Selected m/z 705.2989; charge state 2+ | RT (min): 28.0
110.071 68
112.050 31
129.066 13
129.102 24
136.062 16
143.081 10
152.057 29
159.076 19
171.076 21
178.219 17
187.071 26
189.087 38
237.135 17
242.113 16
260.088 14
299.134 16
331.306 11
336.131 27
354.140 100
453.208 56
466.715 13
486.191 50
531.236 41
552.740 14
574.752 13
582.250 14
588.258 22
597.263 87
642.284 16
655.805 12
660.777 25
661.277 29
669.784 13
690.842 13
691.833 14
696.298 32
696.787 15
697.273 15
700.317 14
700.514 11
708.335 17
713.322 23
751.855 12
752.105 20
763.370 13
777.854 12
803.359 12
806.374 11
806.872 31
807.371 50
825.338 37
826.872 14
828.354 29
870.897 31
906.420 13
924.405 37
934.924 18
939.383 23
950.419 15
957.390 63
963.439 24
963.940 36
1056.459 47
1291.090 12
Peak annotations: b3 at 354.14 | y12²⁺ at 597.26 | H immonium at 110.07 | y10 at 957.39 | b4 at 453.21 | y5 at 486.19 | y11 at 1056.46 | b10²⁺ at 531.24 | a2 at 189.09 | b9 at 924.41 | b8 at 825.34 | p-H2O²⁺ at 696.30 | b13²⁺ M+1 at 661.28 | y9 at 828.35 | b3-H2O at 336.13 | y2-H2O at 187.07 | b13²⁺ at 660.78 | y10-H2O at 939.38 | y8 at 713.32 | y12-H2O²⁺ at 588.26 | internal HV at 237.14 | y7 at 642.28 | p-NH3²⁺ at 696.79 | b6 at 697.27 | b5 at 582.25 | internal SGD at 260.09 | internal AG at 129.07 | b11²⁺ at 574.75
Best hit: SEHVEDAGVHSGDA (firm)
Mods: none
Elemental formula: C56H84N18O25
Precursor error: -1.6 ppm
Explained intensity: 60%
Cleavages seen: 11 of 13
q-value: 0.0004
Protein: Carbamoyl-phosphate synthase [ammonia], mitochondrial (CPS1, P31327)
Position in protein: 1193-1206
Organism: Homo sapiens
Observed mass: 1408.583 Da
Order not shown by the fragments: S1-E2, G12-D13

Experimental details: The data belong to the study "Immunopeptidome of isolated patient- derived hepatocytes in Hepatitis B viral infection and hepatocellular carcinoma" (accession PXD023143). Origin (species): Homo sapiens. Sample details: extract: HLA-I bound peptides (immunoprecipitation). Note that the peptides were measured with no protease digestion. Setup: Orbitrap Fusion Lumos, HCD.